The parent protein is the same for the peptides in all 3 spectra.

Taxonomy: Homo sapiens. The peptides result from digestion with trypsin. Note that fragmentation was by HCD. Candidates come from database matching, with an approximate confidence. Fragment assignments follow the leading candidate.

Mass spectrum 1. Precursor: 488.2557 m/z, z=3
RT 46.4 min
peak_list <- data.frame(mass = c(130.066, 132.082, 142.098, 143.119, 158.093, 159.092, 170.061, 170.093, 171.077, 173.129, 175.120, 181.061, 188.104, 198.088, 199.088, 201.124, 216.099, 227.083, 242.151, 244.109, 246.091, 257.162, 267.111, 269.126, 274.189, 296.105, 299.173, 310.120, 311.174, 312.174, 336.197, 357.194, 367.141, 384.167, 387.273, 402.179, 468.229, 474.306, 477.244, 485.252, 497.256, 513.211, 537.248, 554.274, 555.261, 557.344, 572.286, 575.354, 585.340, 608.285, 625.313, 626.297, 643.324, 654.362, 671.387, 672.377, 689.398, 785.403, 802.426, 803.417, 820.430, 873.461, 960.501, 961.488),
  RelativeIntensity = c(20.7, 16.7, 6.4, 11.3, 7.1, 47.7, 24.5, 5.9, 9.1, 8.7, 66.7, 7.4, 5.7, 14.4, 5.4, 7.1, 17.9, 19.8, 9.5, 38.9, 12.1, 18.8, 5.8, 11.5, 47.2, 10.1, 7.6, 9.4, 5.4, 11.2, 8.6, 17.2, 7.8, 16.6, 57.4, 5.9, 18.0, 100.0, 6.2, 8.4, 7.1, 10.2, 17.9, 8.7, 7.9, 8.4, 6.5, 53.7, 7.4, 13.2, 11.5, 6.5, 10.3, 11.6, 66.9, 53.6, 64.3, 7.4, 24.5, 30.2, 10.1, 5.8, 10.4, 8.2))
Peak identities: 175.12 y1 +R; 274.19 y2 +V; 387.27 y3 +I; 474.31 y4 +S; 575.35 y5 +T; 689.40 y6 +N; 244.11 b2 +WG; 357.19 b3 +I; 485.25 b4 +Q; 572.29 b5 +S; 643.32 b6 +A; 158.09 y1-NH3; 257.16 y2-NH3; 557.34 y5-H2O; 671.39 y6-H2O; 672.38 y6-NH3; 336.20 y6-H2O²⁺; 802.43 y7-H2O; 803.42 y7-NH3; 873.46 y8-H2O; 960.50 y9-H2O; 961.49 y9-NH3; 468.23 b4-NH3; 554.27 b5-H2O; 555.26 b5-NH3; 625.31 b6-H2O; 626.30 b6-NH3; 173.13 internal-SI-CO; 188.10 internal-QS-CO; 198.09 internal-QS-H2O; 201.12 internal-SI; 216.10 internal-QS; 242.15 internal-IQ; 246.09 internal-MN; 299.17 internal-GIQ; 159.09 W immonium
Leading candidate: WGIQSAMNTSIVR
Estimated probability: 99%

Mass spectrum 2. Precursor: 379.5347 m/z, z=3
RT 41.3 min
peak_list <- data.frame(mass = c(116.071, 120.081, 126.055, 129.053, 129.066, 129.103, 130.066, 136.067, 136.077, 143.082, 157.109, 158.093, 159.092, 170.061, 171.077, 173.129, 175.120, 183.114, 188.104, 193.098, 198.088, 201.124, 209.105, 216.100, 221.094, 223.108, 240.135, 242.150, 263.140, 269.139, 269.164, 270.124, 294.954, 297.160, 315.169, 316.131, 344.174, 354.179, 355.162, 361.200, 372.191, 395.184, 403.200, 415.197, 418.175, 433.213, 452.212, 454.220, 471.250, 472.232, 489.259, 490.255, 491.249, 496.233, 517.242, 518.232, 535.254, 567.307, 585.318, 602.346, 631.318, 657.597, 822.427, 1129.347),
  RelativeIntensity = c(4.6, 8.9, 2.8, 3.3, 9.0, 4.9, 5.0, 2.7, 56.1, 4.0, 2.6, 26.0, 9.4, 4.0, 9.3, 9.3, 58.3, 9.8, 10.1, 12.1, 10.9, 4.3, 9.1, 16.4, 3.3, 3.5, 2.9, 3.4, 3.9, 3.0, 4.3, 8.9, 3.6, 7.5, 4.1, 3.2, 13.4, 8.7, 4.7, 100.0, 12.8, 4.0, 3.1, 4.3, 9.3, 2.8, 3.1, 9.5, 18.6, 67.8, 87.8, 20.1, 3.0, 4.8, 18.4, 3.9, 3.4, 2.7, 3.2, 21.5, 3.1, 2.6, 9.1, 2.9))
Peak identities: 175.12 y1 +R; 361.20 y2 +W; 489.26 y3 +Q; 602.35 y4 +L; 822.43 y6 +GY; 216.10 b2 +NT; 315.17 b3 +V; 372.19 b4 +G; 535.25 b5 +Y; 157.11 y1-H2O; 158.09 y1-NH3; 344.17 y2-NH3; 471.25 y3-H2O; 472.23 y3-NH3; 585.32 y4-NH3; 198.09 b2-H2O; 297.16 b3-H2O; 354.18 b4-H2O; 355.16 b4-NH3; 517.24 b5-H2O; 518.23 b5-NH3; 631.32 b6-NH3; 188.10 a2; 173.13 internal-TV-CO; 183.11 internal-TV-H2O; 193.10 internal-GY-CO; 201.12 internal-TV; 221.09 internal-GY; 242.15 internal-LQ; 136.08 Y immonium; 159.09 W immonium
Leading candidate: NTVGYLQWR
Estimated probability: 99%

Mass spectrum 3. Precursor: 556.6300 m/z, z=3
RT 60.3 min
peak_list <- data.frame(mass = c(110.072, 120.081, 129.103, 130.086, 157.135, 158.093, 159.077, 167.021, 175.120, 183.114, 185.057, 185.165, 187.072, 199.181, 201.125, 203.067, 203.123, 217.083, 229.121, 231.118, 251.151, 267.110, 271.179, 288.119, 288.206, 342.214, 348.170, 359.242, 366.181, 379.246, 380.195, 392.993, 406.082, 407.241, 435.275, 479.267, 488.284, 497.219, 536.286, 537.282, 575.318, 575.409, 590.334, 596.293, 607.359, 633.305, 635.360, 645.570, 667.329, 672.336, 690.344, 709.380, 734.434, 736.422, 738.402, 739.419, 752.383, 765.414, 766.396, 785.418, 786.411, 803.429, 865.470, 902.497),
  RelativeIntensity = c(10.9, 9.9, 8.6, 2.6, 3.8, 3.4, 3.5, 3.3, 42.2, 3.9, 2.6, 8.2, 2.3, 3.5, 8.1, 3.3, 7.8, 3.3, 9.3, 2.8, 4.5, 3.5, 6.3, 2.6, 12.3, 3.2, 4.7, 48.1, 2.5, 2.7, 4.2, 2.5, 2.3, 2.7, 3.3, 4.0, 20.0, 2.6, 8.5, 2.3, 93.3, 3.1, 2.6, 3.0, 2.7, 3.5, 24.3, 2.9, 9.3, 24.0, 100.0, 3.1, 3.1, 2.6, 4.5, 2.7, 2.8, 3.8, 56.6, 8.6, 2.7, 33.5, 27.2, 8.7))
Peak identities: 175.12 y1 +R; 288.21 y2 +L; 359.24 y3 +A; 488.28 y4 +E; 575.32 y5 +S; 690.34 y6 +D; 803.43 y7 +L; 902.50 y8 +V; 407.24 b4; 536.29 b5 +Q(deam); 635.36 b6 +V; 766.40 b7 +M; 865.47 b8 +V; 158.09 y1-NH3; 271.18 y2-NH3; 342.21 y3-NH3; 672.34 y6-H2O; 785.42 y7-H2O; 786.41 y7-NH3; 129.10 a2; 379.25 a4; 607.36 a6; 738.40 a7; 185.06 internal-DS-H2O; 201.13 internal-Q(deam)V-CO; 203.07 internal-DS; 203.12 internal-VM-CO; 217.08 internal-SE; 229.12 internal-Q(deam)V; 231.12 internal-VM; 251.15 internal-LH; 267.11 internal-HQ(deam); 288.12 internal-SEA; 366.18 internal-HQ(deam)V; 380.20 internal-LHQ(deam); 479.27 internal-VLHQ(deam); 497.22 internal-HQ(deam)VM; 110.07 H immonium
Leading candidate: GVLHQ(deam)VMVLDSEALR
Estimated probability: 90%

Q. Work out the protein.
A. DnaJ homolog subfamily C member 11 (DNAJC11, Q9NVH1).

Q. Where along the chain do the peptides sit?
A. NTVGYLQWR (265-273), WGIQSAMNTSIVR (274-286), GVLHQVMVLDSEALR (533-547).

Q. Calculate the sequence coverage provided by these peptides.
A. 7% of the protein: 37 of 559 residues.